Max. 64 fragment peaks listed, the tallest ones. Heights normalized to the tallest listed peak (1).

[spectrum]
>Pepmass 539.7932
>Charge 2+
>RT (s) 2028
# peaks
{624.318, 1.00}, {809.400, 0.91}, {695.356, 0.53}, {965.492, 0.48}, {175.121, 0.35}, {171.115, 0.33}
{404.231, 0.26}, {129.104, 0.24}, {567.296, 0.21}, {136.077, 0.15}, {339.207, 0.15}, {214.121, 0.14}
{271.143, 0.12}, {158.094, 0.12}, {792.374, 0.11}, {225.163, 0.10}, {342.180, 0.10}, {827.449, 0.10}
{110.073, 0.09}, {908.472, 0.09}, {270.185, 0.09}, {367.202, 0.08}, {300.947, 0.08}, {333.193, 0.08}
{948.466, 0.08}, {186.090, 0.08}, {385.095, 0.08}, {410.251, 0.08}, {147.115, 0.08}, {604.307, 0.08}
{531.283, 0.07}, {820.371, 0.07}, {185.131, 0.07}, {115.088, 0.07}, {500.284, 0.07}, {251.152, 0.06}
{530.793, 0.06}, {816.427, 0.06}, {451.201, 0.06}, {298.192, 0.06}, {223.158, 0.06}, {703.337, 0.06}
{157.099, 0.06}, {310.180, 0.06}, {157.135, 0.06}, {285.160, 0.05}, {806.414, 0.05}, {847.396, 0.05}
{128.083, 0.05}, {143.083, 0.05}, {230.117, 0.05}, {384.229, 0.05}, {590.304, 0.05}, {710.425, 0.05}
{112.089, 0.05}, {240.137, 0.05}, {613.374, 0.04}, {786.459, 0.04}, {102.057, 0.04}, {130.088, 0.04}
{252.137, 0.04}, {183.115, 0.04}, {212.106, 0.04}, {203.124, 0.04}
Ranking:
  IGVNAGYASAR (99%)
Modified residues: none; Molecular formula: C46H75N15O15; Theoretical neutral mass: 1077.5567 Da; Error: +14.0 ppm; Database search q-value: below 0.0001
Explained peaks: 112.09 (imm. R-NH3), 129.10 (int GV-CO), 136.08 (imm. Y), 157.10 (int GV), 158.09 (y1-NH3), 171.12 (b2), 175.12 (y1), 186.09 (int NA), 212.11 (int ASA-H2O), 214.12 (int VN), 230.12 (int ASA), 270.19 (b3), 271.14 (int GVN), 285.16 (int VNA), 333.19 (y3), 342.18 (int GVNA), 367.20 (b4-NH3), 384.23 (b4), 404.23 (y4), 531.28 (precursor-NH3^2+), 567.30 (y5), 624.32 (y6), 695.36 (y7), 792.37 (y8-NH3), 809.40 (y8), 908.47 (y9), 948.47 (y10-NH3), 965.49 (y10)

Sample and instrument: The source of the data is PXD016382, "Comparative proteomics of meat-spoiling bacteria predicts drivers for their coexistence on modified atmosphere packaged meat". Sample details: material: bacterial cells; medium: meat simulation medium; time: exponential growth phase. Peptides were produced with trypsin as the protease. Acquisition: HCD on Q Exactive HF-X.